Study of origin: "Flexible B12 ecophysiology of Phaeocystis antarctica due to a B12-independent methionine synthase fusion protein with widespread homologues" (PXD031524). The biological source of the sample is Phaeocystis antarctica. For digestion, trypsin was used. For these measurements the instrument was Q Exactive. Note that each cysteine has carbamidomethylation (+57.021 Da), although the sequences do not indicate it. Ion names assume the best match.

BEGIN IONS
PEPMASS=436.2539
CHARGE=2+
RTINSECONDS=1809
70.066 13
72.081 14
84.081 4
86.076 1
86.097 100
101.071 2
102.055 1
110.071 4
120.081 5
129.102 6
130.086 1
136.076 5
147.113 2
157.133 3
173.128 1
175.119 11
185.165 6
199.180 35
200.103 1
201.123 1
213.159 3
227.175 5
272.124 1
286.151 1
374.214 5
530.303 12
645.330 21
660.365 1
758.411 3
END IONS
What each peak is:
ion	m/z
y1	175.119
y3	374.214
y5	530.303
y6	645.330
y7	758.411
b2	227.175
y2-NH3	286.151
a2	199.180
internal AQ	200.103
internal DGV	272.124
immonium V	72.081
immonium L/I	86.097
immonium Q	101.071
Putative peptide: LLDGVAQR
Certainty: confident, 99%
Modified residues: none; Monoisotopic mass: 870.4923 Da; Matched intensity: 79%; Bonds covered: 5 of 7; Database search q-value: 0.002; Source protein: ATP synthase CF1 delta subunit (atpD, G9FIC3); Location: 91-98; Taxon: Phaeocystis antarctica; Precursor neutral mass: 870.493 Da